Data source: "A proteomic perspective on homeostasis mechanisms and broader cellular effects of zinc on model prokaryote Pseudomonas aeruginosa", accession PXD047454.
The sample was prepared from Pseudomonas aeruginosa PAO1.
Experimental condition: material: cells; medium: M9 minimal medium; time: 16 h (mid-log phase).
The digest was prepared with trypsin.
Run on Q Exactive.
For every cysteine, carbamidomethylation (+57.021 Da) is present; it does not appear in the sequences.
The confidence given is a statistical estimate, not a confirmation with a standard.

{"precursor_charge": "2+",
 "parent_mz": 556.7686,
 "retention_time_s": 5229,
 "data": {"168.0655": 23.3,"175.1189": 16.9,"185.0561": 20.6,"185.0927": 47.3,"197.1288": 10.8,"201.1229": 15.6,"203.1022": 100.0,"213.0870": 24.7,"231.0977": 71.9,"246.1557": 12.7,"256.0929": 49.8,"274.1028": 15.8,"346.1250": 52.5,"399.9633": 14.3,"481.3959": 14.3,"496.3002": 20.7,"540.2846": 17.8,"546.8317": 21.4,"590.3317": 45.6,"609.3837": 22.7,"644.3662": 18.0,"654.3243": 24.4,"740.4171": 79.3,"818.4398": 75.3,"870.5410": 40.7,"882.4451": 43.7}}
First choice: TEDINFM[+15.9949]VK
Est. probability: 99%
Next best: nothing close
Molecular formula: C48H77N11O17S; Theoretical neutral mass: 1111.5220 Da; Precursor mass error: +0.6 ppm; Share of listed intensity explained: 51%; Bond coverage: 4 of 8; Protein match: 3,4-dihydroxy-2-butanone 4-phosphate synthase (ribB, Q9HWX4); Observed mass: 1111.523 Da
Annotation:
y4+ 540.2846
y5+ +N 654.3243
y7+ +DI 882.4451
b2+ +TE 231.0977
b3+ +D 346.1250
y5-CH4SO+ 590.3317
y7-CH4SO+ 818.4398
b2-H2O+ 213.0870
a2+ 203.1022